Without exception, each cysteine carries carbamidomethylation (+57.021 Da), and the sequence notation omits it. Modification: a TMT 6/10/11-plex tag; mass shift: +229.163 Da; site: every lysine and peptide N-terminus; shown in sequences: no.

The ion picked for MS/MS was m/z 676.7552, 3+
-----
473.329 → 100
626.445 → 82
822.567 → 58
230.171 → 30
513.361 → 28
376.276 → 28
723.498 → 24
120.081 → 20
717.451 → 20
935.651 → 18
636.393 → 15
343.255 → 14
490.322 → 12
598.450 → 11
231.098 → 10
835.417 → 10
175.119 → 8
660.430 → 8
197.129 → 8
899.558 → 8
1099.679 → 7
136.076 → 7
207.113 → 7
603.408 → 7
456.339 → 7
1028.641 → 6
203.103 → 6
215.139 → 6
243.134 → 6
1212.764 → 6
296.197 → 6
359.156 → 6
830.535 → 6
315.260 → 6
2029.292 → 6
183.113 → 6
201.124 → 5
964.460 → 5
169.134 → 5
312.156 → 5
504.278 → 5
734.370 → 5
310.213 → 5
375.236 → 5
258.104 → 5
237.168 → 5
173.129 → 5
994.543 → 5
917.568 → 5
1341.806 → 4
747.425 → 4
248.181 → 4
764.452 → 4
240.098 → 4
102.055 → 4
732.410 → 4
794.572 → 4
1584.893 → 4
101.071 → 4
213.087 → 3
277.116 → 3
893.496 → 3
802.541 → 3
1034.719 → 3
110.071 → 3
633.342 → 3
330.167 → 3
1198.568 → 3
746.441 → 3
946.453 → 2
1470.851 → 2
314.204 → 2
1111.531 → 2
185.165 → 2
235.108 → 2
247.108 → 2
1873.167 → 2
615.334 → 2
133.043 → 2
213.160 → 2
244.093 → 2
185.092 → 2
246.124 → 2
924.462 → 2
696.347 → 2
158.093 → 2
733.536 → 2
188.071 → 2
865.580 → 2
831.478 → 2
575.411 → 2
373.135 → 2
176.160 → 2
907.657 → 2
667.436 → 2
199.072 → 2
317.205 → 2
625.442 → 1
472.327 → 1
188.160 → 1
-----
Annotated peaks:
mz,ion
101.071,imm(Q)
102.055,imm(E)
136.076,imm(Y)
169.134,int(PV-CO)
173.129,int(VT-CO)
183.113,int(VT-H2O)
185.165,int(VI-CO)
197.129,int(PV)
201.124,int(VT)
203.103,int(TE-CO)
213.087,int(TE-H2O)
213.160,int(VI)
230.171,tag ion
231.098,int(TE)
237.168,y2(2+)
310.213,int(IPV)
312.156,int(VTE-H2O)
315.260,a1
330.167,int(VTE)
343.255,b1
359.156,int(TEQ)
376.276,y1
456.339,b2
473.329,y2
513.361,b3
598.450,a4
626.445,b4
636.393,y3
723.498,b5
746.441,y4-H2O
747.425,y4-NH3
764.452,y4
794.572,a6
822.567,b6
893.496,y5
907.657,a7
935.651,b7
994.543,y6
1034.719,b8
Proposed peptide: ILGIPVIVTEQYPK
Match confidence: very strong
Not ruled out: none
Molecular formula: C91[13C]8H164N18[15N]2O24
Calculated monoisotopic mass: 2027.2436 Da
Precursor mass error: +0.1 ppm
Share of listed intensity explained: 67%
Protein: Isochorismatase domain-containing protein 1 (ISOC1, Q96CN7)
Precursor neutral mass: 2027.244 Da

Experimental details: Species of origin: Homo sapiens. Conditions of this sample: material: esophageal biopsy; multiplexed: Barrett's esophagus, paired adjacent normal and non-Barrett's control biopsies. Digestion of the proteins employed trypsin. Instrument = Q Exactive HF-X. Charge deconvolution was applied to those fragments whose charge was readable.